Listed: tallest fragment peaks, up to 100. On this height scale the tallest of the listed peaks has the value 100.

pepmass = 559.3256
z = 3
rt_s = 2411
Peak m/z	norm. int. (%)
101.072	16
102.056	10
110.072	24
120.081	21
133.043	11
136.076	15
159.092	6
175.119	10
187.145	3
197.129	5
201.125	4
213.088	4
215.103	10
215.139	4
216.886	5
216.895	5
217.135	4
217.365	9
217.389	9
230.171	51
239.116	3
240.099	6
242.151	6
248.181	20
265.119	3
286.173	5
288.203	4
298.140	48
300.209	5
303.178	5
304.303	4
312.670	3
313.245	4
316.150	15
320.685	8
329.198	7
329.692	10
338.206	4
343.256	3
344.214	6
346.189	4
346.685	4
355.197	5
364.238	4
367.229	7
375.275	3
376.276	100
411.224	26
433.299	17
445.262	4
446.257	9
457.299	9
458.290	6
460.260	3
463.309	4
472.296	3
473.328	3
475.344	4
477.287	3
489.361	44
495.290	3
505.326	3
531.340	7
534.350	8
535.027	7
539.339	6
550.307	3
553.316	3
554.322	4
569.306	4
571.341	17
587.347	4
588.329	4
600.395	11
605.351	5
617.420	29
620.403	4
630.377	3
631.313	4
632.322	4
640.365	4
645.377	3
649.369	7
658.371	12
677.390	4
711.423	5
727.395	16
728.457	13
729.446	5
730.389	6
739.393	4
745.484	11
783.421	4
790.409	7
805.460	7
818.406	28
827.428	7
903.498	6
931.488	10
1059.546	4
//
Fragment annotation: {"101.072": "imm Q", "133.043": "imm C(cam)", "230.171": "tag ion", "344.214": "b1", "376.276": "y1", "457.299": "b2", "489.361": "y2", "553.316": "y7 2+", "571.341": "b3", "600.395": "y3-NH3", "617.420": "y3", "630.377": "a4", "640.365": "b4-H2O", "658.371": "b4", "728.457": "y4-NH3", "745.484": "y4", "790.409": "a5", "818.406": "b5", "903.498": "a6", "931.488": "b6", "1059.546": "b7"}
Peptide call: (tmt)-NLNSC(cam)LQQLK(tmt)
ID confidence: 99%
Modified residues: a TMT 6/10/11-plex tag on the N-terminus, carbamidomethylation on C5 and a TMT 6/10/11-plex tag on K10; Elemental formula: C66[13C]8H128N18[15N]2O21S; Error: +3.4 ppm; Intensity explained: 42%; Bonds covered: 9 of 9; Neutral mass: 1674.955 Da

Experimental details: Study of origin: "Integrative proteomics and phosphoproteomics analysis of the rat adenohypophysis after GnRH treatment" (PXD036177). The sample under study is from Rattus norvegicus. The sample: material: adenohypophysis; multiplexed conditions: negative control and GnRH (gonadorelin) treated. Digested with trypsin. These are HCD spectra acquired on Q Exactive HF.